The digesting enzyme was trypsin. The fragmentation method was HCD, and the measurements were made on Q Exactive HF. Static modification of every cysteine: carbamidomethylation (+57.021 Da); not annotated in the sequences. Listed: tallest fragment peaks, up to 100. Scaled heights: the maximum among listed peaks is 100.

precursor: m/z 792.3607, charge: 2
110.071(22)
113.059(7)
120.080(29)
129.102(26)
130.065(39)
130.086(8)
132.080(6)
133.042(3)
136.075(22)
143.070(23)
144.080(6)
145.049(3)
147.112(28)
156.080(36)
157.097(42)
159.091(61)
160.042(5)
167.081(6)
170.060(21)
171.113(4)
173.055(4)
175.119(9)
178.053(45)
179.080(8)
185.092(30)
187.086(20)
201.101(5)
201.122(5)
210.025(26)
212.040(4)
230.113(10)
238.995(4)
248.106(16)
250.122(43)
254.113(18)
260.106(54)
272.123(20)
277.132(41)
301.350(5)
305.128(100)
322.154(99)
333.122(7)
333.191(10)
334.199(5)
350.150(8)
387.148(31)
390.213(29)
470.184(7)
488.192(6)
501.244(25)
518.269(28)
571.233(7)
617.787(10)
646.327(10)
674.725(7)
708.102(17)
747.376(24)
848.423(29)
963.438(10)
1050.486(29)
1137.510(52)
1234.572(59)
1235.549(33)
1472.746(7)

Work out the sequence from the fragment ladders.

Taking the precursor at m/z 792.3607 with its charge of 2+, we get a neutral mass of 1582.707 Da.

We read the y series from the C-terminus, starting from water plus a proton (19.018):
y1 147.112: +128.094 = K
y2 333.191: +186.079 = W
y3 390.213: +57.022 = G
y4 518.269: +128.056 = Q
y5 646.327: +128.058 = Q
y6 747.376: +101.049 = T
y7 848.423: +101.047 = T
y8 963.438: +115.015 = D
y9 1050.486: +87.048 = S
y10 1137.510: +87.024 = S
y11 1234.572: +97.062 = P
What remains between the final y ion and the whole peptide (MH+)? 349.14 = tentatively W + Y, order unknown

Partial sequence: [349.14]PSSDTTQQGWK.

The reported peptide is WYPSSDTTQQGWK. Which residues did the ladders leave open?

The gap of 349.14 is WY, calculated 349.143.
The peptide's calculated mass is 1582.705 Da.

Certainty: 0.99
What each peak is:
y(1)-H2O+ 129.10
y(1)-NH3+ 130.09
Imm-Y 136.08
y(1)+ 147.11
Imm-W 159.09
int(PSS-H2O) 254.11
int(PSS) 272.12
a(2)+ 322.15
y(2)+ 333.19
b(2)+ 350.15
int(PSSD) 387.15
y(3)+ 390.21
y(4)-NH3+ 501.24
y(4)+ 518.27
y(11)++ 617.79
y(5)+ 646.33
y(6)+ 747.38
y(7)+ 848.42
y(8)+ 963.44
y(9)+ 1050.49
y(10)+ 1137.51
y(11)+ 1234.57